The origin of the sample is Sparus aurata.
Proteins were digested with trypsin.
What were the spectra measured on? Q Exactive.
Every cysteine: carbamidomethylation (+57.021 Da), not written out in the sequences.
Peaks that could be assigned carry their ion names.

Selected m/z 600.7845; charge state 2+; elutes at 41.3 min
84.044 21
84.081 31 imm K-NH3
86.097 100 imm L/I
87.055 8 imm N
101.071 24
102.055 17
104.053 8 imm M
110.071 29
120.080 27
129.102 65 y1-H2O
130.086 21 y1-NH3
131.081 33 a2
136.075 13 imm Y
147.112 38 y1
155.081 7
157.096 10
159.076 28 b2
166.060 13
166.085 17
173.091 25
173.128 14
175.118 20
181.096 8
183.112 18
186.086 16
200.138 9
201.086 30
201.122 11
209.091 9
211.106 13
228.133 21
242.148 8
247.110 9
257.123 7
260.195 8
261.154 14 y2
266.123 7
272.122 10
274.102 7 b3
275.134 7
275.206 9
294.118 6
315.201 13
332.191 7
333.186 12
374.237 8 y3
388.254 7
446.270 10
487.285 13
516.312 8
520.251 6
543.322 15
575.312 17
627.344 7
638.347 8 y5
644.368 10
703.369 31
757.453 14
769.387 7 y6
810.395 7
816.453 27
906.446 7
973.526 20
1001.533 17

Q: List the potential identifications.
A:
- TGDGTMTYLNK | near certain
Looks chimeric with: LNSELQQQLK, 2+, precursor 600.83. Ions: b2 228.133, y2 260.195, y3 388.254, y4 516.312, y5 644.368, y6 757.453, y8 973.526